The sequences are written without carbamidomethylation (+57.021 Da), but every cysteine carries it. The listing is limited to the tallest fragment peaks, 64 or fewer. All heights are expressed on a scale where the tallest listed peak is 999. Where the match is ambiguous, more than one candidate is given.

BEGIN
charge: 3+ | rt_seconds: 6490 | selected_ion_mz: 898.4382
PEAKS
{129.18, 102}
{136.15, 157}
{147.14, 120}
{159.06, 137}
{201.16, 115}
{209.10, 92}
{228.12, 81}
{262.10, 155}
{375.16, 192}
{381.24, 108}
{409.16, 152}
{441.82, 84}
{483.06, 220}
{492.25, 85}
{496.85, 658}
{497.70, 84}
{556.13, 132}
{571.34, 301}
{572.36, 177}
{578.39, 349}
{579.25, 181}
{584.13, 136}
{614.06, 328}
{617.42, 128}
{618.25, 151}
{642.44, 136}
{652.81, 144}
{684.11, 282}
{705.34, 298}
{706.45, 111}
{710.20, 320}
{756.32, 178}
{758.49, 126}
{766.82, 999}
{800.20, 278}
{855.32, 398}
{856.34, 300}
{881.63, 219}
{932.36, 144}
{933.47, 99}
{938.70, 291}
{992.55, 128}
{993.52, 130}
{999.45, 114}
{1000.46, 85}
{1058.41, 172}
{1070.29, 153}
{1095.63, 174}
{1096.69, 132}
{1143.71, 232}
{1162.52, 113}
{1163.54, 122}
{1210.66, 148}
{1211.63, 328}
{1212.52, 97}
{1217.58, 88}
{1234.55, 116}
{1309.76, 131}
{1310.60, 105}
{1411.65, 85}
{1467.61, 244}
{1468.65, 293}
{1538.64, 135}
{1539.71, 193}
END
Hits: {"AEAHFSLVHYAGTVDYNISGWLDK": "99%"}
Formula: C124H177N31O37 | Calculated mass: 2692.2922 Da | Mass error: +0.2 ppm | Matched intensity: 49% | Order not fixed by the main ion series: A1-E2, S6-L7, T13-V14, G20-W21
Fragment annotation: Y immonium = 136.15 | y1+ = 147.14 | W immonium = 159.06 | b2+ = 201.16 | y2+ = 262.10 | y3+ = 375.16 | b4+ = 409.16 | b9++ = 496.85 | b5+ = 556.13 | b10++ = 578.39 | b11++ or y16+++ = 614.06 | y5+ = 618.25 | b12++ = 642.44 | y6+ = 705.34 | y6+ isotope = 706.45 | b7+ = 756.32 | b8+ = 855.32 | b16++ = 881.63 | y8+ = 932.36 | y8+ isotope = 933.47 | b17++ = 938.70 | b9+ = 992.55 | b20-NH3++ or b20-H2O++ = 1058.41 | y9+ = 1095.63 | y9+ isotope = 1096.69 | y10+ = 1210.66 | y21++ = 1211.63 | y13+ = 1467.61 | y14+ = 1538.64

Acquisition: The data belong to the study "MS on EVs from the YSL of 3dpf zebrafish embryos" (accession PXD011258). The sample was prepared from Danio rerio. Conditions of this sample: material: extracellular vesicles. Protease for the digest: trypsin. Fragment spectra were generated by HCD and measured on LTQ Orbitrap. Low-resolution MS/MS; allow 0.5 m/z on fragment masses.